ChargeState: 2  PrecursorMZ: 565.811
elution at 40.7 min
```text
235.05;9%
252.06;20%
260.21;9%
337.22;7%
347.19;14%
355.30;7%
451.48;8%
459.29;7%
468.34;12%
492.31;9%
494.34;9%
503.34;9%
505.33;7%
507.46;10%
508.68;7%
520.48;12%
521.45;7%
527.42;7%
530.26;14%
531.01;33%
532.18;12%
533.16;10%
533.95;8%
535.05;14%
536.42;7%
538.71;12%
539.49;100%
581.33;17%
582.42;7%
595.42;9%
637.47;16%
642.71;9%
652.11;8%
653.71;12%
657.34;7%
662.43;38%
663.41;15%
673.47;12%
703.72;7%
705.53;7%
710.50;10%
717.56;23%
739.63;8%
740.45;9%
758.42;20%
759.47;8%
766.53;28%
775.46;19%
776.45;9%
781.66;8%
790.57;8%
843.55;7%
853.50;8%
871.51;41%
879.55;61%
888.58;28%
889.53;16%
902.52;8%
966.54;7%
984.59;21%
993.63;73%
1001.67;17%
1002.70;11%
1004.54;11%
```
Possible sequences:
* HNIETYLIK: 0.99
Mods: none
Elemental formula: C52H83N13O15
Explained intensity: 39%
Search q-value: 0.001
Observed mass: 1129.607 Da
Fragment assignments:
235.05 → b2-NH3
252.06 → b2
260.21 → y2
337.22 → a3
347.19 → b3-H2O
355.30 → y3-H2O
494.34 → b4
536.42 → y4
595.42 → b5
637.47 → y5
740.45 → b6-H2O
758.42 → b6
759.47 → b6 13C
766.53 → y6
843.55 → a7
853.50 → b7-H2O
871.51 → b7
879.55 → y7
966.54 → b8-H2O
984.59 → b8
993.63 → y8

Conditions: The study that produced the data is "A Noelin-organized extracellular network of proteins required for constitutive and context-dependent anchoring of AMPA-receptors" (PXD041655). Species in the dataset: Mus musculus and Rattus norvegicus. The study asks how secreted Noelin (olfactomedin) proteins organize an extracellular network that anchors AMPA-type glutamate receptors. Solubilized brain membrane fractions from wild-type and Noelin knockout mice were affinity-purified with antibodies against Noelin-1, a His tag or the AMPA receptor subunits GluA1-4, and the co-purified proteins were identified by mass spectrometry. Sample details: method: Orbitrap Elite, nanoLC-MS/MS, CID top-10, positive; genotype: wild type; treatment: affinity purification with anti-GluA1-4 antibody mix. Digest: trypsin. Fragmentation | CID. Fragment tolerance: 0.5 m/z.